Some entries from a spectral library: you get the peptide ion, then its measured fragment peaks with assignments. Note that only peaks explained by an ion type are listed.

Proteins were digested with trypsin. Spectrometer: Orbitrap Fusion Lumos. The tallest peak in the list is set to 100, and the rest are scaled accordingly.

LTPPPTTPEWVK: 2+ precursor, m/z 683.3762
129.102 15 y1-H2O
130.086 9 y1-NH3
147.112 15 y1
159.091 7 imm(W)
167.118 4 int(PP-CO)
171.113 4 int(TP-CO)
187.143 5 a2
195.113 8 int(PP)
197.128 4 b2-H2O
199.107 4 int(TP)
215.139 5 b2
227.103 3 int(PE)
246.181 5 y2
432.264 4 y3
479.257 22 y8²⁺
494.263 3 int(PPPTT)
527.784 100 y9²⁺
567.306 3 y10-H2O²⁺
576.310 56 y10²⁺
623.305 4 int(PPTTPE)
658.359 12 y5
674.370 3 p-H2O²⁺
712.336 3 int(PTTPEW)
759.406 8 y6
860.458 9 y7
957.509 48 y8
1054.562 28 y9
1151.613 12 y10
Chance of being right: 0.99